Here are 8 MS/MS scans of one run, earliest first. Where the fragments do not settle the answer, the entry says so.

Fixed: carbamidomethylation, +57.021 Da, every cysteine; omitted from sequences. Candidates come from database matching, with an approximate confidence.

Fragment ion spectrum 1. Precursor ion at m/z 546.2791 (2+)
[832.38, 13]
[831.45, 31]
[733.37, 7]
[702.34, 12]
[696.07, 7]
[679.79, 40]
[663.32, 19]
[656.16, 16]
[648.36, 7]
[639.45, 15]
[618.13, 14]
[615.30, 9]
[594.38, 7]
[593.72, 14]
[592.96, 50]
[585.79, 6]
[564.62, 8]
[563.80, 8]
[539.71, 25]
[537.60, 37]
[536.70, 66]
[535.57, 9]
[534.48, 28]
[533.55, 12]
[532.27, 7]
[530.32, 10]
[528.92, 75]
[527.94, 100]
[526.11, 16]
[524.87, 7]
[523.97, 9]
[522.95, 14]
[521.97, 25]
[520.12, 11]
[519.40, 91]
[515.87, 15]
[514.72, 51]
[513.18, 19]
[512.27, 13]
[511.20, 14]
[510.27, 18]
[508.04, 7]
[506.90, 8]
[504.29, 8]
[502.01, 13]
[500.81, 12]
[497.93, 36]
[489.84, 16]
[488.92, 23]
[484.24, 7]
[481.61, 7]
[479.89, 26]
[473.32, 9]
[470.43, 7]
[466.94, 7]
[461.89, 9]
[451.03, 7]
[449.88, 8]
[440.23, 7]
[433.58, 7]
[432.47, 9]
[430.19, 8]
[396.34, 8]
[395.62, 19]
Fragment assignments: 430.19 = y4 | 615.30 = y6 +GQ | 702.34 = y7 +S | 831.45 = y8 +E | 733.37 = b7 | 832.38 = y8 isotope
Proposed peptide: LM[Oxidation]ESGQALAR
Match confidence: high, 90%
Molecular formula: C44H78N14O16S
Calculated monoisotopic mass: 1090.5441 Da
Intensity explained: 6%
Neutral mass: 1090.544 Da
Order not shown by the fragments: L1-M2, G5-Q6, L8-R10

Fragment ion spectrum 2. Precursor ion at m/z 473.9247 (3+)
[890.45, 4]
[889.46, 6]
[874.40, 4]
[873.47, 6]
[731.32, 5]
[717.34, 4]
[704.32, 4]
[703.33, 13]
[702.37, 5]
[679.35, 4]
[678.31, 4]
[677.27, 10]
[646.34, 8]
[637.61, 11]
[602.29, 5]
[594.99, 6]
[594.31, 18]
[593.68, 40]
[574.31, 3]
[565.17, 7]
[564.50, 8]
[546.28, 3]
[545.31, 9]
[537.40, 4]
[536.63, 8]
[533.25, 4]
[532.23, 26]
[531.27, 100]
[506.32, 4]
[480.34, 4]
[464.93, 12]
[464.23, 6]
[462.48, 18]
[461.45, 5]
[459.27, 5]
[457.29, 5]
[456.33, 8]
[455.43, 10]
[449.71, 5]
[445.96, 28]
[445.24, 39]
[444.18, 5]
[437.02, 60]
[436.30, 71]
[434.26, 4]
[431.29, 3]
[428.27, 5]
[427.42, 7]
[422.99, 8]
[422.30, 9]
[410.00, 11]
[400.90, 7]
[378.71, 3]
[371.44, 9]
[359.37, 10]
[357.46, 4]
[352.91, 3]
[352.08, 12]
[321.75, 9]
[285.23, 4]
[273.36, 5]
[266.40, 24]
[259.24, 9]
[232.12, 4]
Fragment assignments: 434.26 = y4 | 531.27 = y5 +P | 266.40 = y5++ | 602.29 = y6 +A | 703.33 = y7 +T | 352.08 = y7++ | 873.47 = y9 +VA | 437.02 = y9++ | 717.34 = b7 | 359.37 = b7++ | 410.00 = b8++ +T | 889.46 = b9 +A | 445.24 = b9++ | 436.30 = b9-H2O++ | 646.34 = b6 or y13++ | 532.23 = y5 isotope | 704.32 = y7 isotope | 874.40 = y9 isotope | 890.45 = b9 isotope
Proposed peptide: KVFATVATAPDGSR
Match confidence: very high, 99%
Molecular formula: C62H102N18O20
Calculated monoisotopic mass: 1418.7518 Da
Intensity explained: 54%
Neutral mass: 1418.752 Da
Order not shown by the fragments: K1-T5, V6-A7, D11-R14

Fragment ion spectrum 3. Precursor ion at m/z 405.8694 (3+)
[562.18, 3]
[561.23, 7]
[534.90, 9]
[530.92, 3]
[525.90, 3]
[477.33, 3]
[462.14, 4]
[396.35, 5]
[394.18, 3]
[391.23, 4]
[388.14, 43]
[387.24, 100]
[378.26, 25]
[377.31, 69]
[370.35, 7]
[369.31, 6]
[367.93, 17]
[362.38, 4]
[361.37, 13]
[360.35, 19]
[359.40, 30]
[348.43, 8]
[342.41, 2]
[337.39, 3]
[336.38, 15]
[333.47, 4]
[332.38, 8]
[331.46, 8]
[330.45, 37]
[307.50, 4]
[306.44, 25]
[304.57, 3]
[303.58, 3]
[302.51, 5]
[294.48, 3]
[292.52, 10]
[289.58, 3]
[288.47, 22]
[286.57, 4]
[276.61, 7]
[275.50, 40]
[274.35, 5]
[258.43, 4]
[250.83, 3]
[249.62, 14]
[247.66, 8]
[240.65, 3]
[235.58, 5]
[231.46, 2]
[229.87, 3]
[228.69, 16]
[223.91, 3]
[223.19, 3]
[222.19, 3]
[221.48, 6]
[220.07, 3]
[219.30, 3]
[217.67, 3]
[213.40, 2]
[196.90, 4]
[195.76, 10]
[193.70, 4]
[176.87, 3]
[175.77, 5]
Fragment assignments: 367.93 = y9+++
Proposed peptide: DGDRPHLMKF
Match confidence: moderate, 80%
Neutral mass: 1214.586 Da

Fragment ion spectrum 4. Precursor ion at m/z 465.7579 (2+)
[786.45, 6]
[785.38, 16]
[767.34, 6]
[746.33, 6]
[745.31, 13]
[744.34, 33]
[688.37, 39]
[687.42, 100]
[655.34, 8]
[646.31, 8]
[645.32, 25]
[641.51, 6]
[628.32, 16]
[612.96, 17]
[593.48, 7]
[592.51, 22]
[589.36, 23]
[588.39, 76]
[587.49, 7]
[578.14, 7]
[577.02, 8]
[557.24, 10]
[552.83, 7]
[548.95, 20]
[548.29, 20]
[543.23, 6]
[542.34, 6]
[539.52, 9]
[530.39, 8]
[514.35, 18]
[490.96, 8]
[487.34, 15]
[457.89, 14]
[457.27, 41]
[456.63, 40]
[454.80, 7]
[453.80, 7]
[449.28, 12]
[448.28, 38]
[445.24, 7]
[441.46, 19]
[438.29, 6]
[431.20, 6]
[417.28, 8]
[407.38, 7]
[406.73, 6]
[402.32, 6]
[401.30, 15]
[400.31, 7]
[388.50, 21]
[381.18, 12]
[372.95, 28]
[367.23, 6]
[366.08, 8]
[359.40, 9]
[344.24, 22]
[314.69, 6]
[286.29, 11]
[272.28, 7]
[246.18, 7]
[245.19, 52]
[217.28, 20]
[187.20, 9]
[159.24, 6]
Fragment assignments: 272.28 = y2 +PR | 401.30 = y3 +E | 514.35 = y4 +L | 645.32 = y5 +M | 744.34 = y6 +V | 372.95 = y6++ | 187.20 = b2 +SV | 286.29 = b3 +V | 417.28 = b4 +M | 530.39 = b5 +L | 628.32 = y5-NH3 | 159.24 = a2 | 456.63 = precursor-H2O++ | 402.32 = y3 isotope | 646.31 = y5 isotope | 745.31 = y6 isotope
Proposed peptide: SVVMLEPR
Match confidence: very high, 98%
Molecular formula: C40H71N11O12S
Calculated monoisotopic mass: 929.5004 Da
Intensity explained: 24%
Neutral mass: 929.501 Da
Order not shown by the fragments: S1-V2, P7-R8

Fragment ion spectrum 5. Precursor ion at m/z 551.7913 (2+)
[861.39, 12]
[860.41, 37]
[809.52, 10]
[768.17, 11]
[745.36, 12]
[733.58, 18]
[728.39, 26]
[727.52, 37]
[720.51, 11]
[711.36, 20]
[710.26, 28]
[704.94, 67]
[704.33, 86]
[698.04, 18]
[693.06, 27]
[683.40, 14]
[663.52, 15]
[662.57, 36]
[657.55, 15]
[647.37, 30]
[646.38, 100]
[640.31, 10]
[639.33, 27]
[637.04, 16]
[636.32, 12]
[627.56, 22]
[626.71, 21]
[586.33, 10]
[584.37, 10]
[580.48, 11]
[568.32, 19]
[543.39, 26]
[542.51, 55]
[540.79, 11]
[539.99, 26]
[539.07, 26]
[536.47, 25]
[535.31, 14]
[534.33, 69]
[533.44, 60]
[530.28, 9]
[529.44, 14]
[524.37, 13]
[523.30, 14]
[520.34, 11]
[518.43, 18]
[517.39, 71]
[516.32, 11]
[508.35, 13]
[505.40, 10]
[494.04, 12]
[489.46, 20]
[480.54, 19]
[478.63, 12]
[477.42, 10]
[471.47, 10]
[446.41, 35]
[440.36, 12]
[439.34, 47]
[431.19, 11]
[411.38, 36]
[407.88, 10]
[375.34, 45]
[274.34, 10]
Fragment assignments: 274.34 = y2 +VR | 375.34 = y3 +T | 446.41 = y4 +A | 517.39 = y5 +A | 646.38 = y6 +E | 860.41 = y8 +DV | 586.33 = b5 | 439.34 = b4-H2O | 568.32 = b5-H2O | 639.33 = b6-H2O | 542.51 = precursor-H2O++ | 440.36 = b4-H2O isotope | 518.43 = y5 isotope | 640.31 = b6-H2O isotope | 647.37 = y6 isotope | 861.39 = y8 isotope
Proposed peptide: EIDVEAATVR
Match confidence: very high, 99%
Molecular formula: C46H79N13O18
Calculated monoisotopic mass: 1101.5666 Da
Intensity explained: 34%
Neutral mass: 1101.568 Da
Order not shown by the fragments: E1-I2, D3-V4, V9-R10

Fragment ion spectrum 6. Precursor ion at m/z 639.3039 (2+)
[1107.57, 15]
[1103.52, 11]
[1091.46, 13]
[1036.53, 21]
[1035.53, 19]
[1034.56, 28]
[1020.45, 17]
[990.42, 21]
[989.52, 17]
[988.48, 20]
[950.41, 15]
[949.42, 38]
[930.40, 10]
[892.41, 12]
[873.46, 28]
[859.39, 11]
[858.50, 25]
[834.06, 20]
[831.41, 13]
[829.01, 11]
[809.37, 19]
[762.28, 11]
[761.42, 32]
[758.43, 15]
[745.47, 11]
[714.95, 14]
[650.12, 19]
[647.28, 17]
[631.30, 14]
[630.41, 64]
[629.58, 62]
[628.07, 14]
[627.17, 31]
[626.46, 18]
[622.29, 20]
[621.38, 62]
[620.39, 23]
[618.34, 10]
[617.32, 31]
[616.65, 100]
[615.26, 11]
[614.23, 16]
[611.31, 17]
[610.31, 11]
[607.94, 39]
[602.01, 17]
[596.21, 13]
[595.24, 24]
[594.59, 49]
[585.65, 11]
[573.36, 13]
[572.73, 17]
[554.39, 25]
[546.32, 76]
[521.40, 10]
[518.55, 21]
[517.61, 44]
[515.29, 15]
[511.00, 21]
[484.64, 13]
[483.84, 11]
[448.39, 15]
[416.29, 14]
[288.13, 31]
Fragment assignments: 288.13 = y2 +LR | 647.28 = y5 +PM[Oxidation]D | 761.42 = y6 +N | 892.41 = y7 +M | 949.42 = y8 +G | 1020.45 = y9 +A | 511.00 = y9++ | 1091.46 = y10 +A | 546.32 = y10++ | 990.42 = b10 | 1103.52 = b11 +L | 614.23 = b7-NH3 | 630.41 = precursor-H2O++ | 762.28 = y6 isotope | 950.41 = y8 isotope
Proposed peptide: SVAAGMNPM[Oxidation]DLR
Match confidence: low, 50%
Alternative assignments: SVAAGM[Oxidation]NPMDLR - low, 50%
Neutral mass: 1276.593 Da

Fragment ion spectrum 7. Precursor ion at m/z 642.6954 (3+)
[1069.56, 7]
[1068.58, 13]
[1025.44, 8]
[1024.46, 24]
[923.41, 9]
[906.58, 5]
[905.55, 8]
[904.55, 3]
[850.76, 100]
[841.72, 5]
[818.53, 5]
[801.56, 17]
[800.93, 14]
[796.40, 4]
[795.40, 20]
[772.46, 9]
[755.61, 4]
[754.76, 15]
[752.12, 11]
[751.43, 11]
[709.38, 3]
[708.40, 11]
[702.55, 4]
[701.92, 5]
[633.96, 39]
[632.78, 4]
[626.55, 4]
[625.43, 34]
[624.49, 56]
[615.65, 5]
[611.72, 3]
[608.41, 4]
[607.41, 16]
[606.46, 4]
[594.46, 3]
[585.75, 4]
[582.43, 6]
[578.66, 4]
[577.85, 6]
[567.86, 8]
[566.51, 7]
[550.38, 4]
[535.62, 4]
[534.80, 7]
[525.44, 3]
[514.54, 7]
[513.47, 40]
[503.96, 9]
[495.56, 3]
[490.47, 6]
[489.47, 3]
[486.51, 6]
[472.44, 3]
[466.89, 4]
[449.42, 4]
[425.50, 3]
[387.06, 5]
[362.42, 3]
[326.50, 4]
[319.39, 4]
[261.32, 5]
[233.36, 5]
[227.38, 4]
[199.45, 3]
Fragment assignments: 772.46 = y8 | 466.89 = y9++ +C | 701.92 = y13++ | 751.43 = y14++ +V | 800.93 = y15++ +V | 850.76 = y16++ +V | 425.50 = b4 | 577.85 = b10++ | 754.76 = b14++ | 795.40 = b15-H2O++
Proposed peptide: LIVVVNKLDCPSVAVDGK
Match confidence: very high, 99%
Molecular formula: C85H148N22O26S
Calculated monoisotopic mass: 1925.0656 Da
Intensity explained: 28%
Neutral mass: 1925.064 Da
Order not shown by the fragments: N6-D9, P11-A14, V15-K18

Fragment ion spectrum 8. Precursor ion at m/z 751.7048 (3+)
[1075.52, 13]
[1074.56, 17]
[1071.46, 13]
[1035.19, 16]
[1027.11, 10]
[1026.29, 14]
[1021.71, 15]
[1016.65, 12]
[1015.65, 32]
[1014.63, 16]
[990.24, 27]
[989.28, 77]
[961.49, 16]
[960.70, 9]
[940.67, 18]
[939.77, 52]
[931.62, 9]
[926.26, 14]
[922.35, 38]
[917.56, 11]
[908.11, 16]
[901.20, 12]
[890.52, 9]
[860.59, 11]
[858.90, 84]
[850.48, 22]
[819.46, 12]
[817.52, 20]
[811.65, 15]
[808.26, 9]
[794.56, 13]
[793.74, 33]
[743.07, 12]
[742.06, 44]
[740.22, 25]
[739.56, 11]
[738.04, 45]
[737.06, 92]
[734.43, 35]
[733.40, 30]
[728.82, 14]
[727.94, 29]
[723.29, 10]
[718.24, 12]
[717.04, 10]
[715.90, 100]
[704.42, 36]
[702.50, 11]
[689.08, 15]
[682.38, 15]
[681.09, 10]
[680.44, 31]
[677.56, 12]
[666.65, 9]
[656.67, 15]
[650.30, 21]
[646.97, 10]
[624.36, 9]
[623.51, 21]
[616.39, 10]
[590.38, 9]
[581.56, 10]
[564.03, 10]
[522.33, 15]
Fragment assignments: 522.33 = y4 | 650.30 = y5 +Q | 850.48 = y7 +TV | 590.38 = y10++ +SNQ | 646.97 = y11++ +I | 682.38 = y12++ +A | 926.26 = y17++ | 1035.19 = y19++ +MS | 819.46 = b8 | 890.52 = b9 +A | 702.50 = b14++ | 581.56 = b12++ or y10-H2O++ | 961.49 = b10 or y8-NH3 | 1074.56 = b11 or y9-H2O
Proposed peptide: LAMSPFTAAAISNQTVQESMR
Match confidence: high, 90%
Molecular formula: C95H157N27O32S2
Calculated monoisotopic mass: 2252.0929 Da
Intensity explained: 14%
Neutral mass: 2252.093 Da
Order not shown by the fragments: L1-A2, M3-S4, P5-A8, S12-Q14, T15-V16, E18-R21

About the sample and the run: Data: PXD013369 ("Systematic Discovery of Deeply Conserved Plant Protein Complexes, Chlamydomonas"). The sample is from Chlamydomonas reinhardtii. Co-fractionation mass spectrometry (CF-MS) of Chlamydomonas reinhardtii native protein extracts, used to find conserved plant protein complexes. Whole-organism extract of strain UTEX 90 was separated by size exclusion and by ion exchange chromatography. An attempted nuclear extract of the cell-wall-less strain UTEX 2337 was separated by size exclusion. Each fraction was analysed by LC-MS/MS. The sample: run type: fraction series; material: whole cells; fraction: 50. The digestion used trypsin. Peptides were fragmented with CID. The fragment scans are low resolution (about ±0.5 m/z).